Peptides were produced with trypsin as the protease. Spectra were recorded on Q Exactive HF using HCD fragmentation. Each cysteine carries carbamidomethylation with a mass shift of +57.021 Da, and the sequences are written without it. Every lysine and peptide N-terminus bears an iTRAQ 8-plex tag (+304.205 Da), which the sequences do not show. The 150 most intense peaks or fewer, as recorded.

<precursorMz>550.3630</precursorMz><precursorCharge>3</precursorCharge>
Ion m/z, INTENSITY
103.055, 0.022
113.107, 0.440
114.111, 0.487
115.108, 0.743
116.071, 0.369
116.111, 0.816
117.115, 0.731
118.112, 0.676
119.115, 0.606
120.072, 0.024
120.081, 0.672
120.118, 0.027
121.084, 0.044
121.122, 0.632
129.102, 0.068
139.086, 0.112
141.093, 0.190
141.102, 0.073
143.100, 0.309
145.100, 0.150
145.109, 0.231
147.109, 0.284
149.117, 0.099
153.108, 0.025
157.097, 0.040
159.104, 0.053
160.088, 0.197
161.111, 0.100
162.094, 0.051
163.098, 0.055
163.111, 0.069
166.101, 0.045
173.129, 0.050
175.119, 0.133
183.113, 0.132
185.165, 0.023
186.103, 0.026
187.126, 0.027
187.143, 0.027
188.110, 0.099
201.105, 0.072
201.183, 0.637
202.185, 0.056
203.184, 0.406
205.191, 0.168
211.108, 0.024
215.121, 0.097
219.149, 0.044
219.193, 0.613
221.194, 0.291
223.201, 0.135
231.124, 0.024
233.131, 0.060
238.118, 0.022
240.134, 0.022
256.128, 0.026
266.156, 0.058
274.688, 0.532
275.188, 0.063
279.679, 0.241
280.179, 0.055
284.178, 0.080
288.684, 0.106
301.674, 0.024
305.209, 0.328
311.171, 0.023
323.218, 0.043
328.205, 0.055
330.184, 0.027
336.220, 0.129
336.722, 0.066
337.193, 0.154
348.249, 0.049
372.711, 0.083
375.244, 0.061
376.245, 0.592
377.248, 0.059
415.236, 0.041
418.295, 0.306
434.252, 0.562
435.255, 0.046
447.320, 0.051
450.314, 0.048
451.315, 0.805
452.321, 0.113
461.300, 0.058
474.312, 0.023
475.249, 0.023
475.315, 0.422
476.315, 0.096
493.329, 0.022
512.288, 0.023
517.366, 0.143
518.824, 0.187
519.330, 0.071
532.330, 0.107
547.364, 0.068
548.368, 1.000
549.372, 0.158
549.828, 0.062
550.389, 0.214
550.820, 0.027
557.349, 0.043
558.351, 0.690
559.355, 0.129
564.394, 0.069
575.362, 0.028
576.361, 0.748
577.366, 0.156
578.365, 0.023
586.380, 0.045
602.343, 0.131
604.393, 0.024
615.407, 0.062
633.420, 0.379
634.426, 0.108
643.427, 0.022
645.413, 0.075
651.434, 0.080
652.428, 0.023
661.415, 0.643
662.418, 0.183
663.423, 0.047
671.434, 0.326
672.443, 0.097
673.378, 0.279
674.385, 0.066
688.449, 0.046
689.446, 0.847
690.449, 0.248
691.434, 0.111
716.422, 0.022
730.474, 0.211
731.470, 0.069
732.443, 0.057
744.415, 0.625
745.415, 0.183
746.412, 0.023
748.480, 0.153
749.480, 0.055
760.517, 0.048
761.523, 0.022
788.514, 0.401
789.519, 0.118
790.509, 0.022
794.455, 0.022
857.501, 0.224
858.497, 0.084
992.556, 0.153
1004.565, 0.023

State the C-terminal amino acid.
K, lysine.

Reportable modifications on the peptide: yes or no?
No, there is none to report.

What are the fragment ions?
ion	m/z
y1	451.315
y2	564.394
y3	651.434
y4	748.480
b1	376.245
b2	475.315
b3	576.361
b4	689.446
b5	788.514
y2-NH3	547.364
y3-H2O	633.420
y4-H2O	730.474
b3-H2O	558.351
b4-H2O	671.434
a1	348.249
a2	447.320
a3	548.368
a5	760.517
cleaved tag	305.209
reporter ion	113.107
reporter ion	114.111
reporter ion	115.108
reporter ion	116.111
reporter ion	117.115
reporter ion	118.112
reporter ion	119.115
reporter ion	120.118
reporter ion	121.122
b1 isotope	377.248
y1 isotope	452.321
b2 isotope	476.315
a3 isotope	549.372
b3-H2O isotope	559.355
b3 isotope	577.366
b3 2nd isotope	578.365
y3-H2O isotope	634.426
b4-H2O isotope	672.443
b4 isotope	690.449
y4 isotope	749.480
a5 isotope	761.523
b5 isotope	789.519

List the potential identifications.
AVTLVIPSLK
ID confidence: 0.99

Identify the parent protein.
Glyceraldehyde-3-phosphate dehydrogenase (MAE_34890, B0JMM6), residues 219 to 228.

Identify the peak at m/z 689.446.
Assignment for m/z 689.446: b4, i.e. the first 4 residues (AVTL), charge 1+.